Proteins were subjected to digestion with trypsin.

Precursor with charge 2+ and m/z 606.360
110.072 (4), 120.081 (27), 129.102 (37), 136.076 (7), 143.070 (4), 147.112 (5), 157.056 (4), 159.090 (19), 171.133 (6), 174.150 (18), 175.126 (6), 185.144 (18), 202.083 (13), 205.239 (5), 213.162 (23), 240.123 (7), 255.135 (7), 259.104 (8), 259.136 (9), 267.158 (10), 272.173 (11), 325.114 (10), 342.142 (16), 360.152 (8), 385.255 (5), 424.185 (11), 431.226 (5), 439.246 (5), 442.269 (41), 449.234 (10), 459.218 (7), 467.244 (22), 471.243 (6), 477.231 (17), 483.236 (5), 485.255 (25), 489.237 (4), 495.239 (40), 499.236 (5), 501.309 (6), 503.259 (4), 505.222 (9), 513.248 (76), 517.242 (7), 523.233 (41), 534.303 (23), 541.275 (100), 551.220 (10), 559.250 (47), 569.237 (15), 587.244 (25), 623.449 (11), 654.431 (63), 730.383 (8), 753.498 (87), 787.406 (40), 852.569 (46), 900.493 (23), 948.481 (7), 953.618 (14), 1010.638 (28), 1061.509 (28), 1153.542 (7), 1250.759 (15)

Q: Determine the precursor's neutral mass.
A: (m/z − 1.00728) × 2 = 1210.705 Da.

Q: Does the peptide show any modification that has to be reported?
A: No, nothing to report.

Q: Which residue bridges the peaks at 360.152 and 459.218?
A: Gap: 99.066 | Match: valine (V) | Residue mass: 99.068

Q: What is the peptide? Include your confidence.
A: SNGTVVLVGLPR, very strong, 99%

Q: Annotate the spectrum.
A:
b2	202.083
b3	259.104
y2	272.173
b4-H2O	342.142
b4	360.152
y3	385.255
a5	431.226
b5	459.218
y6	654.431
y7	753.498
y8	852.569
y9	953.618
y10	1010.638

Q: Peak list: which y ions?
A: y2, y3, y6, y7, y8, y9 and y10.